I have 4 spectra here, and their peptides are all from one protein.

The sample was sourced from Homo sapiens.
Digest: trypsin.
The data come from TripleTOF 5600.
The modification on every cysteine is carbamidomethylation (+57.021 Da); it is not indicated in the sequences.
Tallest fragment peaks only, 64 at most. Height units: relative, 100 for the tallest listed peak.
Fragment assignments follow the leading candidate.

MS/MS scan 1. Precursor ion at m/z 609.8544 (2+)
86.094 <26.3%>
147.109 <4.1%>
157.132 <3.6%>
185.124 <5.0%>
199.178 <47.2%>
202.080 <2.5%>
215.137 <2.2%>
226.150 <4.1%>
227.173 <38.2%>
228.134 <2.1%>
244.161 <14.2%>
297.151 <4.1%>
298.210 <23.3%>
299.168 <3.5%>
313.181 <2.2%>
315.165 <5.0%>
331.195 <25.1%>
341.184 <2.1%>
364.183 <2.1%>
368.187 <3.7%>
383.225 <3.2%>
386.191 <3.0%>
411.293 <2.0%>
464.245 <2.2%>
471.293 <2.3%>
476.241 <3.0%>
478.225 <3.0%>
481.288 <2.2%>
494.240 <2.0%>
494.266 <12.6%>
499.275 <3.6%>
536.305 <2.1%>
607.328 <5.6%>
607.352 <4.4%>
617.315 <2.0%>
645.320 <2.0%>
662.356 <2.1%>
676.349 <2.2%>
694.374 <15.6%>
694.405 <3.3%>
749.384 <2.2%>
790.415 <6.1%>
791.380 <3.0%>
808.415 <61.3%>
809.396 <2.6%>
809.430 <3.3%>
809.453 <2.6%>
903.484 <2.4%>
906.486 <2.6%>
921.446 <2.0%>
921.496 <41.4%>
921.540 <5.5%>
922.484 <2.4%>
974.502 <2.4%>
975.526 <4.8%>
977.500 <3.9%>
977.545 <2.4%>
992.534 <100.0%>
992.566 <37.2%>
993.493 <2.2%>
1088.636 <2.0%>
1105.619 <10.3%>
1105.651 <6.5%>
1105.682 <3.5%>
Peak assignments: imm(L/I) = 86.094, y1 = 147.109, a2 = 199.178, int NS = 202.080, b2 = 227.173, int LN = 228.134, y2 = 244.161, int LNS-H2O = 297.151, b3 = 298.210, int ALN = 299.168, y3-H2O = 313.181, int LNS = 315.165, y3 = 331.195, int SLY = 364.183, b4 = 411.293, y4-H2O = 476.241, int NSLY = 478.225, y6 = 694.374, y7-H2O = 790.415, y7-NH3 = 791.380, y7 = 808.415, y8-H2O = 903.484, y8 = 921.496, y9 = 992.534, y10 = 1105.619
Best hit: LLALNSLYSPK [high]

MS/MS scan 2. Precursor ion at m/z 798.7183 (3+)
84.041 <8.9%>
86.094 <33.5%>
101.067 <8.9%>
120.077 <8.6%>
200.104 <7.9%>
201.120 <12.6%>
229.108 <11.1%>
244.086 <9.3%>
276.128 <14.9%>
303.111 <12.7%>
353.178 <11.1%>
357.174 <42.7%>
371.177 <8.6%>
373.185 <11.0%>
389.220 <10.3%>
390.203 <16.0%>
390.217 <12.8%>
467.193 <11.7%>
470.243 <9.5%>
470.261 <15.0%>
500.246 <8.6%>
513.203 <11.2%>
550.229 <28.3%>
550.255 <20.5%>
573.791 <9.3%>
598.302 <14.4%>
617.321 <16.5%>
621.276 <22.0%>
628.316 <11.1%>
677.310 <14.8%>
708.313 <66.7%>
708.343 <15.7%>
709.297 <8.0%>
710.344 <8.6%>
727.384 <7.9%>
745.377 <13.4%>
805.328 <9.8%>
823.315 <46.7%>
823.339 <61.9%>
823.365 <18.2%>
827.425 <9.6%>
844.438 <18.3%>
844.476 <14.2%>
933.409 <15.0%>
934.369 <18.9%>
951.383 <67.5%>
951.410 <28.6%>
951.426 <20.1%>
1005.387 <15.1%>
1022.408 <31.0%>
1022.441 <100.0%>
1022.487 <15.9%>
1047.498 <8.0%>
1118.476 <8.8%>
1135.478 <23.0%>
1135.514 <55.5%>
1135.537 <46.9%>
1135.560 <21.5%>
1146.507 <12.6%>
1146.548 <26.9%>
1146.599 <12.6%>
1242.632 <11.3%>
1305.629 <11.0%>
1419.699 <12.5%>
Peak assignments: imm(L/I) = 86.094, int AQ = 200.104, a2 = 201.120, int MNG = 303.111, b3 = 357.174, y3-NH3 = 373.185, int QLF = 389.220, y3 = 390.203, y8-H2O 2+ = 467.193, b4 = 470.261, b5 = 617.321, y5 = 621.276, y6 = 708.313, y13 2+ = 710.344, b6-H2O = 727.384, b6 = 745.377, y7-H2O = 805.328, y7 = 823.339, b7-NH3 = 827.425, y8-NH3 = 934.369, y8 = 951.383, y9-NH3 = 1005.387, y9 = 1022.441, y10-NH3 = 1118.476, y10 = 1135.514, b10 = 1146.548, b11-NH3 = 1242.632, y12 = 1305.629
Best hit: VEQLFQVMNGILAQDSACSQR [high]

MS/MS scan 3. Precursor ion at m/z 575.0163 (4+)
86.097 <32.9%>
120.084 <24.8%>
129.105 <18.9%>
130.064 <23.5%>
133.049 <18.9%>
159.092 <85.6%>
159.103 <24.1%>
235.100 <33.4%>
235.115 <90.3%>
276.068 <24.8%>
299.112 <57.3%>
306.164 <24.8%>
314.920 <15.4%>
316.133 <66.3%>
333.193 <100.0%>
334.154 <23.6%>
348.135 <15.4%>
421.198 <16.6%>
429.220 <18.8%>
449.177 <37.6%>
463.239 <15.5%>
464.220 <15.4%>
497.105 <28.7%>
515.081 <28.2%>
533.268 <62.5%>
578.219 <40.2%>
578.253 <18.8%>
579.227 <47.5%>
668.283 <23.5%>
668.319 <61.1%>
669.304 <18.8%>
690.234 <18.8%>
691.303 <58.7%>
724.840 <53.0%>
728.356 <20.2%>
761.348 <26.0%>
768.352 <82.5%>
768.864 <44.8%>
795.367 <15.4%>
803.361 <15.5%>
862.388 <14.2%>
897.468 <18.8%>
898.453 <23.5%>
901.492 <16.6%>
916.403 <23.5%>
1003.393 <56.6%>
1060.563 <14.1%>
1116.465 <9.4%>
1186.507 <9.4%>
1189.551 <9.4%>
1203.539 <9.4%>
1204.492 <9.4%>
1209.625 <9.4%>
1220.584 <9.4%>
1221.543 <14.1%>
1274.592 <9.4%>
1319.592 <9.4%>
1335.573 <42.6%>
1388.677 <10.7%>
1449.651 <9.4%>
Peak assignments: imm(L/I) = 86.097, imm(W) = 159.092, y2 = 333.193, b3 = 449.177, y4 = 533.268, b4 = 578.219, y10 2+ = 668.283, b5 = 691.303, y11 2+ = 724.840, y12 2+ = 768.352, y13-NH3 2+ = 795.367, y7 = 897.468, y15-NH3 2+ = 916.403, y9-NH3 = 1203.539, y10 = 1335.573
Best hit: DFWELASLDCYNHLAEWK [high]

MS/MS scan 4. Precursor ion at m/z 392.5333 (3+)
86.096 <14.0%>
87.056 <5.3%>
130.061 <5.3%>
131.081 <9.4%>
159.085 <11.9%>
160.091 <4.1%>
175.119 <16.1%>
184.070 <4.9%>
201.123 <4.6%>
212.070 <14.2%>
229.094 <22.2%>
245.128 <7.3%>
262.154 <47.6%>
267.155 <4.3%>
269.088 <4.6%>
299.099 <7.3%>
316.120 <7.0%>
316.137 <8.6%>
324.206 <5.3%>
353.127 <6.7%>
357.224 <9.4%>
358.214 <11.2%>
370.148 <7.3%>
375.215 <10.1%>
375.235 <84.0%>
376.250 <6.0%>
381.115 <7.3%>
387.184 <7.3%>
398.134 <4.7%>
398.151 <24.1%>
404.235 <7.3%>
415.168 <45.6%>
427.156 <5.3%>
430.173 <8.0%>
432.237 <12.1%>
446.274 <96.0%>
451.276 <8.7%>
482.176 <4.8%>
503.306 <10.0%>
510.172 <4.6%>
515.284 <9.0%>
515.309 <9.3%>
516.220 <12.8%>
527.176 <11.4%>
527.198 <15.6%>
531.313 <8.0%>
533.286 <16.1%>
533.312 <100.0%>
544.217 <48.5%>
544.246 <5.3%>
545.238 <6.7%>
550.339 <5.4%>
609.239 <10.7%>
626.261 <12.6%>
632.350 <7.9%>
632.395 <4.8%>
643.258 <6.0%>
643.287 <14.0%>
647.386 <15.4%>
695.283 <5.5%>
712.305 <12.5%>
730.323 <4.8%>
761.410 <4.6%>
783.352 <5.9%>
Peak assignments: imm(L/I) = 86.096, a1 = 87.056, y1 = 175.119, int LS = 201.123, b2-NH3 = 212.070, b2 = 229.094, y2-NH3 = 245.128, y2 = 262.154, y5 2+ = 267.155, y3-H2O = 357.224, y3-NH3 = 358.214, y3 = 375.235, a3 = 387.184, b3-NH3 = 398.151, b3 = 415.168, int NWE = 430.173, y4 = 446.274, y5-H2O = 515.284, a4 = 516.220, b4-NH3 = 527.198, y5 = 533.312, b4 = 544.217, b5-NH3 = 626.261, b5 = 643.287, b6-H2O = 712.305, b6 = 730.323, y7 = 761.410, b7-H2O = 783.352
Best hit: NNWEVSALSR [high]

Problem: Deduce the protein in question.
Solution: DNA-dependent protein kinase catalytic subunit (PRKDC, P78527).